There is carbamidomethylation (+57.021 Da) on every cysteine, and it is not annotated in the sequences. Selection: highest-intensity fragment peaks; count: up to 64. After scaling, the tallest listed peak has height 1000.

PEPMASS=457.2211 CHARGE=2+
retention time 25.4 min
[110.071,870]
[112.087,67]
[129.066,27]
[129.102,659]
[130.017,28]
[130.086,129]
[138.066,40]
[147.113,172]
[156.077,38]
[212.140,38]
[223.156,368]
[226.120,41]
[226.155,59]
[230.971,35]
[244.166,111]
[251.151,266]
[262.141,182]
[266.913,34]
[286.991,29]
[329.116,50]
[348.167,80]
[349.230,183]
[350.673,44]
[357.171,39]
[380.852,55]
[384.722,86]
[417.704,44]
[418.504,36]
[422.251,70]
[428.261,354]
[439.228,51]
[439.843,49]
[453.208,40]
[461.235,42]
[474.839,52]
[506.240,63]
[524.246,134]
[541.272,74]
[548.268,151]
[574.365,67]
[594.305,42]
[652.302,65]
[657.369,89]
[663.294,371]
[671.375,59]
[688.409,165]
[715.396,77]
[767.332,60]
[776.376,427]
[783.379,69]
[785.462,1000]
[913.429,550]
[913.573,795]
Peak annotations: y1 +K (147.11), y2 +D (262.14), y4 +AQ (461.24), y5 +S (548.27), y6 +D (663.29), y7 +L (776.38), b2 +HL (251.15), b4 +DS (453.21), b5 +A (524.25), b6 +Q (652.30), b7 +D (767.33), y1-H2O (129.10), y1-NH3 (130.09), b3-H2O (348.17), b5-H2O (506.24), a2 (223.16), imm(H) (110.07)
Top candidate: HLDSAQDK, 0.99
PTMs: none
Formula: C37H60N12O15
Theoretical neutral mass: 912.4301 Da
Precursor mass error: -2.7 ppm
Share of listed intensity explained: 47%
Bond coverage: 7 of 7
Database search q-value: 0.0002
Neutral mass: 912.428 Da
Order not shown by the fragments: none

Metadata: enzyme=trypsin. The experiment used Orbitrap Exploris 480 as its mass spectrometer.